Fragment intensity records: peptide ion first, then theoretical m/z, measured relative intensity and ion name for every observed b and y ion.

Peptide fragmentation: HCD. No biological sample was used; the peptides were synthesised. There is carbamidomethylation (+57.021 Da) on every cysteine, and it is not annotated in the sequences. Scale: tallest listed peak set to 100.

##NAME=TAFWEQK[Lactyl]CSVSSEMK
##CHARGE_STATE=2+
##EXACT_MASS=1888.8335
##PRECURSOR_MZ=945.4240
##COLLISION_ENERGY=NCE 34
# Mass;Abund (%);label
147.113;100;y1
173.092;33;b2
506.240;96;b4
635.282;44;b5

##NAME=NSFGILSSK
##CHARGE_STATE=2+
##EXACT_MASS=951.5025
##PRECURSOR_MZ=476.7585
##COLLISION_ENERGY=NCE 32
# Mass;Abund (%);label
147.113;68;y1
202.082;44;b2
234.145;17;y2
274.176;4;y5^2+
321.177;43;y3
349.151;15;b3
406.172;13;b4
419.737;4;y8^2+
434.261;34;y4
519.256;1;b5
547.345;13;y5
604.366;100;y6
632.340;1;b6
751.435;49;y7
838.467;8;y8

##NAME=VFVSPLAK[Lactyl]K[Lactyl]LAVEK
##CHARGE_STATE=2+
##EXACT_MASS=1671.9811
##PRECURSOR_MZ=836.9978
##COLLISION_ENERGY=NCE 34
# Mass;Abund (%);label
147.113;12;y1
247.144;100;b2
276.155;12;y2
346.213;16;b3
375.224;9;y3
433.245;7;b4
446.261;17;y4
480.292;1;y7^2+
530.297;1;b5
559.345;16;y5
572.353;1;y9^2+
620.879;30;y10^2+
664.395;5;y11^2+
714.419;1;b7
759.461;20;y6
959.577;18;y7
1030.614;35;y8
1143.698;10;y9
1240.751;49;y10
1327.783;32;y11
1426.852;11;y12

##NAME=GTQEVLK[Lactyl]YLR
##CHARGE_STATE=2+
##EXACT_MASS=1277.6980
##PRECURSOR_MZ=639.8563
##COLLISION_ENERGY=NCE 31
# Mass;Abund (%);label
159.076;9;b2
175.119;32;y1
287.135;9;b3
288.203;24;y2
382.737;1;y5^2+
416.178;21;b4
432.271;1;y6^2+
451.266;49;y3
515.246;7;b5
628.330;1;b6
651.382;47;y4
764.466;100;y5
863.535;66;y6
992.578;63;y7
1104.594;10;b9
1120.636;9;y8

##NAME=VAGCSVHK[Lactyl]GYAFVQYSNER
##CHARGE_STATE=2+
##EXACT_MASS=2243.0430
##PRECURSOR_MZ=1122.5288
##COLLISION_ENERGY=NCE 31
# Mass;Abund (%);label
171.113;11;b2
175.119;31;y1
228.134;4;b3
304.162;10;y2
418.204;6;y3
505.237;12;y4
668.300;42;y5
796.358;22;y6
835.900;56;y13^2+
885.434;4;y14^2+
895.427;16;y7
913.930;4;b16^2+
928.950;5;y15^2+
968.462;35;b9
1042.495;29;y8
1072.995;3;y18^2+
1113.532;87;y9
1333.617;100;y11
1533.733;53;y12
1670.792;32;y13
1769.861;1;y14
1826.853;1;b16
1856.893;3;y15

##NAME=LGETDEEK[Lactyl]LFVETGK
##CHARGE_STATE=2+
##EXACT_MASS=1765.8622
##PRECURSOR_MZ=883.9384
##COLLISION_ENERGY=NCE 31
# Mass;Abund (%);label
147.113;100;y1
171.113;15;b2
204.134;4;y2
300.155;6;b3
305.182;15;y3
401.203;15;b4
434.225;25;y4
533.293;14;y5
561.806;3;y9^2+
645.273;1;b6
667.330;2;b11^2+
680.361;10;y6
734.364;1;y12^2+
774.315;2;b7
793.445;12;y7
974.431;1;b8
993.562;3;y8
1122.604;7;y9
1234.584;1;b10
1251.647;17;y10
1333.652;1;b11
1366.674;9;y11
1467.721;1;y12
1596.764;1;y13
1653.785;1;y14

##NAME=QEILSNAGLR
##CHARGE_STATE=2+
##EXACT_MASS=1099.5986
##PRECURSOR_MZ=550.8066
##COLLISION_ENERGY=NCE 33
# Mass;Abund (%);label
175.119;100;y1
258.108;23;b2
288.203;17;y2
345.224;11;y3
371.193;69;b3
484.277;31;b4
530.305;11;y5

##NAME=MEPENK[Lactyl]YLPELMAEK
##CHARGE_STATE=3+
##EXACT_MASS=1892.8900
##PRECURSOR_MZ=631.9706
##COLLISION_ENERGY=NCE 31
# Mass;Abund (%);label
147.113;48;y1
261.090;38;b2
276.155;21;y2
296.162;4;y5^2+
347.193;17;y3
401.176;31;b6^2+
409.210;33;y7^2+
478.233;25;y4
587.776;2;b9^2+
591.317;41;y5
601.229;15;b5
652.297;6;b10^2+
774.360;20;b12^2+
801.345;29;b6
817.411;100;y13^2+
817.412;100;y7
930.496;13;y8
964.408;11;b7
1093.560;6;y9

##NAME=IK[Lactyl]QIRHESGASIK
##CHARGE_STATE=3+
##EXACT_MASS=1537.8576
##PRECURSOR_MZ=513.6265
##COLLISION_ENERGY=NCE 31
# Mass;Abund (%);label
147.113;80;y1
260.197;14;y2
314.207;35;b2
346.185;2;y7^2+
347.229;7;y3
356.229;22;b5^2+
414.714;13;y8^2+
418.266;2;y4
424.759;3;b6^2+
442.266;18;b3
489.280;11;b7^2+
532.796;5;b8^2+
549.307;20;y10^2+
561.307;12;b9^2+
562.320;20;y6
596.825;32;b10^2+
613.336;100;y11^2+
640.341;43;b11^2+
691.362;13;y7
711.451;4;b5
713.394;96;y12^2+
828.421;5;y8
848.510;4;b6
984.522;1;y9
1192.643;2;b10
1279.675;2;b11

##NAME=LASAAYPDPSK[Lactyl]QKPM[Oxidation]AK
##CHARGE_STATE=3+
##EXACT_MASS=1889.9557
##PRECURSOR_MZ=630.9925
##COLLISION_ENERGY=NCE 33
# Mass;Abund (%);label
147.113;8;y1
185.128;34;b2
218.150;3;y2
272.160;11;b3
343.198;4;b4
365.185;9;y3
414.235;5;b5
459.758;2;y7^2+
462.238;22;y4
503.273;3;y8^2+
551.800;100;y9^2+
587.293;6;b11^2+
590.333;7;y5
609.313;9;y10^2+
657.840;80;y11^2+
718.392;6;y6
739.371;31;y12^2+
774.890;6;y13^2+
810.409;3;y14^2+
853.925;5;y15^2+
889.443;1;y16^2+
918.508;4;y7
1005.540;4;y8
1102.593;34;y9
1217.620;6;y10
1314.672;29;y11

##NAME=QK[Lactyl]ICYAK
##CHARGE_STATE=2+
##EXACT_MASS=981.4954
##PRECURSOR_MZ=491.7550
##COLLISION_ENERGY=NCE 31
# Mass;Abund (%);label
147.113;100;y1
218.150;90;y2
301.652;2;b4^2+
329.182;27;b2
381.213;65;y3
418.702;2;b6^2+
442.266;14;b3
654.328;1;y5
765.360;1;b5

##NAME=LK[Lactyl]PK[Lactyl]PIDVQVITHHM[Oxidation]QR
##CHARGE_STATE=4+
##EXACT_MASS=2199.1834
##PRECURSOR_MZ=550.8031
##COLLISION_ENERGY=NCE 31
# Mass;Abund (%);label
175.119;58;y1
242.115;9;y5^3+
303.178;4;y2
306.192;44;b4^2+
314.207;93;b2
354.718;64;b5^2+
362.669;3;y5^2+
411.260;26;b3
413.193;21;y6^2+
450.213;10;y3
468.774;3;b7^2+
469.735;30;y7^2+
498.261;22;y12^3+
519.269;45;y8^2+
583.298;45;y9^2+
587.272;27;y4
611.376;87;b4
629.668;14;y15^3+
632.833;50;y10^2+
633.345;51;b15^3+
688.413;1;b11^2+
690.346;100;y11^2+
708.429;11;b5
724.331;23;y5
746.888;15;y12^2+
795.414;33;y13^2+
807.467;1;b13^2+
821.513;13;b6
825.378;44;y6
936.540;11;b7
938.463;31;y7
1013.543;1;b16^2+
1037.531;3;y8
1165.589;2;y9
1264.658;1;y10

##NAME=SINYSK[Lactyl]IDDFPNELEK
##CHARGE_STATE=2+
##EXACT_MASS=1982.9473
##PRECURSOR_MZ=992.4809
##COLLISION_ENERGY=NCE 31
# Mass;Abund (%);label
147.113;28;y1
201.123;53;b2
276.155;11;y2
315.166;98;b3
389.239;36;y3
478.230;29;b4
496.240;1;y8^2+
518.282;3;y4
565.262;14;b5
729.378;100;y6
765.378;16;b6
876.446;24;y7
878.462;3;b7
892.423;3;y14^2+
991.473;18;y8
1106.500;68;y9
1108.516;9;b9
1219.584;56;y10
1419.700;12;y11
1506.732;21;y12
1669.796;2;y13